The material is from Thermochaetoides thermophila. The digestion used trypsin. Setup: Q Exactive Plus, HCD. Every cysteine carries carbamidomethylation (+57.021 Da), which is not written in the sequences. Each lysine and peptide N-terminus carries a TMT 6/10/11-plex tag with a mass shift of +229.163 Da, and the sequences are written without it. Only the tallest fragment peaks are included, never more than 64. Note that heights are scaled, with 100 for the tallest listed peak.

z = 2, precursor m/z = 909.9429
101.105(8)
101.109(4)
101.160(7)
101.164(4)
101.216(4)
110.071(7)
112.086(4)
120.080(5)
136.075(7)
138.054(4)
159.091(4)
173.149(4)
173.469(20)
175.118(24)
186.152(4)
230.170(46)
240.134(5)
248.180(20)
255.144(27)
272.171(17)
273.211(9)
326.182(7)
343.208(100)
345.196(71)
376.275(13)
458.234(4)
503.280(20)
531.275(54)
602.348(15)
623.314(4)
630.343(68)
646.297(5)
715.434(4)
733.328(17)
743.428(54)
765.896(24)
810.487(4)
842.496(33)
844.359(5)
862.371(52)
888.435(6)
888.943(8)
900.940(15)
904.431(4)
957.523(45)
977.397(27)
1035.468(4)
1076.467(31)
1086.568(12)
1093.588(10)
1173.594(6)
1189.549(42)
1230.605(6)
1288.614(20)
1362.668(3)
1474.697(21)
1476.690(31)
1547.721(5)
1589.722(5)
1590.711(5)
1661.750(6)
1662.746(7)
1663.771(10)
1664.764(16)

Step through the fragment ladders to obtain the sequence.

Precursor: m/z 909.9429; charge: 2+; neutral mass: 1817.871 Da.

Reading the y ions from the C-terminus, with water plus a proton (19.018) as the start:
y1 175.118: +156.100 = R
y2 272.171: +97.053 = P
y3 343.208: +71.037 = A
y4 458.234: +115.026 = D
y6 646.297: +188.063 = a gap that fits G + M, or S + T (order open)
y7 733.328: +87.031 = S
y8 862.371: +129.043 = E
y9 977.397: +115.026 = D
y10 1076.467: +99.070 = V
y11 1189.549: +113.082 = L/I
y12 1288.614: +99.065 = V
y13 1474.697: +186.083 = W
Final y -> MH+: 344.18 = D with the terminal +229.16

b series, read from the N-terminus, starting from a proton (1.007):
b1 345.196: +344.189 = D with the terminal +229.16
b2 531.275: +186.079 = W
b3 630.343: +99.068 = V
b4 743.428: +113.085 = L/I
b5 842.496: +99.068 = V
b6 957.523: +115.027 = D
b7 1086.568: +129.045 = E
b8 1173.594: +87.026 = S
b 1476.690: +303.096 = a gap, left open
b 1547.721: +71.031 = A
Step from the final b ion to the whole peptide (MH+ - H2O): 253.15 = a gap that fits P + R (order open)

Result: DWVLVDES<gap 188.063>DAPR, incomplete where a mass is shown. Leu and Ile weigh the same, so both are written L.

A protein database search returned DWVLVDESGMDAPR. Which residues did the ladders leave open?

GM accounts for the 188.063 gap (calc. 188.062).
Peptide mass: 1817.882 Da (calculated).

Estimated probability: 0.99
Marked peaks: y(3) at 343.208, b(1) at 345.196, b(3) at 630.343, b(4) at 743.428, b(2) at 531.275, y(8) at 862.371, intact tag at 230.170, b(6) at 957.523, y(11) at 1189.549, b(5) at 842.496, y(10) at 1076.467, b(11) at 1476.690, y(2)-NH3 at 255.144, y(9) at 977.397, y(1) at 175.118, y(13) at 1474.697, y(12) at 1288.614, a(2) at 503.280, y(2) at 272.171, y(7) at 733.328, precursor-H2O^2 at 900.940, a(3) at 602.348, b(7) at 1086.568, y(3)-NH3 at 326.182, b(8) at 1173.594, b(12) at 1547.721, y(6) at 646.297, y(8)-H2O at 844.359, Imm-W at 159.091, y(4) at 458.234, Imm-R-NH3 at 112.086, a(4) at 715.434